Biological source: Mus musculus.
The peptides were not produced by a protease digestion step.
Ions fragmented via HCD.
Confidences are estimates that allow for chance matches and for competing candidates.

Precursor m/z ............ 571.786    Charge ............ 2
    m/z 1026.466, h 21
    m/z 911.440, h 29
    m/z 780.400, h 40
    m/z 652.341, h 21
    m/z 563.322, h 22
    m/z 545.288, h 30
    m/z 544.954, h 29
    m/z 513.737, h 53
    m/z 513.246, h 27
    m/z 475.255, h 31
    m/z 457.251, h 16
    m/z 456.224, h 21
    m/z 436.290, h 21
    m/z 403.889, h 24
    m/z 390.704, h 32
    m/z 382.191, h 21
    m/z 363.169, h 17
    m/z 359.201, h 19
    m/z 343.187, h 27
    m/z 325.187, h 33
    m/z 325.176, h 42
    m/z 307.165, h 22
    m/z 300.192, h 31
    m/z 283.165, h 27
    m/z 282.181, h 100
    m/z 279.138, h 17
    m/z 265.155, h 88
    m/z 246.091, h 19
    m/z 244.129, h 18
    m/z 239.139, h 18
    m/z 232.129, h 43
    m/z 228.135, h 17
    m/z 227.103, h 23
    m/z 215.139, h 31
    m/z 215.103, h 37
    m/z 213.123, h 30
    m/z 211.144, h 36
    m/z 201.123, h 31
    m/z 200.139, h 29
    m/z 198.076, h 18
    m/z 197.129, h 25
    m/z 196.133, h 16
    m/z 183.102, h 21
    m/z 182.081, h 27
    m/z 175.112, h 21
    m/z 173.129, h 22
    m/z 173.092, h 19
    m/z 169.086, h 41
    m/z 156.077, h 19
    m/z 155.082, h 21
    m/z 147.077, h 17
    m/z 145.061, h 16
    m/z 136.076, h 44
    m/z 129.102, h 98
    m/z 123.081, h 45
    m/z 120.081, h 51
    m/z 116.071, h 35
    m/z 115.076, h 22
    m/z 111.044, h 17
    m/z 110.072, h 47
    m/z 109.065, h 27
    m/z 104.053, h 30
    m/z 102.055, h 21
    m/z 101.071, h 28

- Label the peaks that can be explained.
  [(232.129, "y2 +NV"), (363.169, "y3 +M"), (244.129, "b2 +KD"), (652.341, "b6"), (780.400, "b7 +Q"), (390.704, "b7^2"), (911.440, "b8 +M"), (456.224, "b8^2"), (513.246, "b9^2 +N"), (215.103, "y2-NH3"), (227.103, "b2-NH3"), (382.191, "b7-NH3^2"), (101.071, "imm. Q"), (104.053, "imm. M"), (110.072, "imm. H")]

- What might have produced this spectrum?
  KDHASIQMNV (confidence 99%)

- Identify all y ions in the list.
  y2 and y3.